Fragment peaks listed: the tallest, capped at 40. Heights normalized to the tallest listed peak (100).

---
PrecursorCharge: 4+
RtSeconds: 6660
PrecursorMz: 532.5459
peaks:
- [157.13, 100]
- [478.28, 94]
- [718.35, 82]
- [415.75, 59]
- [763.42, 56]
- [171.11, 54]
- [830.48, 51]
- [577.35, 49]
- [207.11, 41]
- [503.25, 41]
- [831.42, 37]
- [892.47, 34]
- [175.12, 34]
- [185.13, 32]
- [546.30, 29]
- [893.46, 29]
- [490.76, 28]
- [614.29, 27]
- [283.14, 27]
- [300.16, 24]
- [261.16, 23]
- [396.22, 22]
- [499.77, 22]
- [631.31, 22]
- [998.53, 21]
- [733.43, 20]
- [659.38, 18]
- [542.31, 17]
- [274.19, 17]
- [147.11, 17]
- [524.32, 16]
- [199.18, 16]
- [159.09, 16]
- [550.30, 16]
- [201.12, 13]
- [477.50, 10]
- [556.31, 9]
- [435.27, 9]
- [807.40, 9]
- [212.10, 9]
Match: ALPGQLKPFETLLSQNQGGK isolated at M+1
Est. probability: 90%
Modifications: none | Formula: C95H156N26O29 | Calculated mass: 2125.1532 Da | Source protein: Glutathione S-transferase P (GSTP1, P09211) | Order taken from the database: A1-L2, P3-L12, N16-Q17
Peak identities:
147.11 → y1
157.13 → a2
185.13 → b2
261.16 → y3
283.14 → int PGQ
396.22 → int LPGQ
503.25 → y5
524.32 → int PGQLK
614.29 → y6-NH3
631.31 → y6
718.35 → y7
831.42 → y8
Looks chimeric with: RLFELEEQDLFR (3+), giving y1 175.12, y3 435.27, b4 546.30, y4 550.30, b5 659.38

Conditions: The sample comes from Homo sapiens. Conditions of this sample: material: colon mucosal biopsy (sigmoid colon); clinical group: healthy; treatment: formalin-fixed paraffin-embedded; time: 30 min at room temperature before stabilization; method: label-free nanoLC-MS/MS, Q Exactive Plus, positive HCD. Protein cleavage by trypsin. Tandem mass spectra were obtained by HCD.